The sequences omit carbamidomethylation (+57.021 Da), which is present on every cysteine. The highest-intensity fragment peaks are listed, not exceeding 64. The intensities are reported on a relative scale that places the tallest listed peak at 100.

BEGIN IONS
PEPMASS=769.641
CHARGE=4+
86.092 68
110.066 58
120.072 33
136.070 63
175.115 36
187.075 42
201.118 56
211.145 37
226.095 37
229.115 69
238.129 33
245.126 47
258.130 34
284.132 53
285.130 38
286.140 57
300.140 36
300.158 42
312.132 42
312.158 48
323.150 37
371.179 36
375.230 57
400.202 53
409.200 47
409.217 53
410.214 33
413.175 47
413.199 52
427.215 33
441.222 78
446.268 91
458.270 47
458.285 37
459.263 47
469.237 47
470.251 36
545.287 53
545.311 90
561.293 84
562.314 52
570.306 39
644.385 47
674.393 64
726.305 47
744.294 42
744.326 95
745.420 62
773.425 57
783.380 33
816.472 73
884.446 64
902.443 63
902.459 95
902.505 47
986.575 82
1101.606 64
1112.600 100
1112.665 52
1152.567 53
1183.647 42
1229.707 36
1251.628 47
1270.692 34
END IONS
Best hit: VWNVAENSYVETLFGHQDAVAALDALSR [fairly confident, 90%]
Molecular formula: C137H207N37O44
Theoretical neutral mass: 3074.5098 Da
Explained intensity: 29%
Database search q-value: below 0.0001
Organism: Homo sapiens
Precursor neutral mass: 3074.535 Da
Ions assigned:
245.126,y2-17
286.140,internal-DAV
300.158,internal-VAE
323.150,internal-GHQ
375.230,y3
400.202,b3
446.268,y4
458.270,y9(2+)
561.293,y5
570.306,b5
674.393,y6
745.420,y7
816.472,y8
884.446,y17-17(2+)
986.575,y10
1101.606,y11

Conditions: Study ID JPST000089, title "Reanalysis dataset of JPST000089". The biological material was derived from Homo sapiens. Conditions of this sample: strain: TIG-120; material: dermal fibroblast cells. enzyme=trypsin. Instrument = TripleTOF 5600.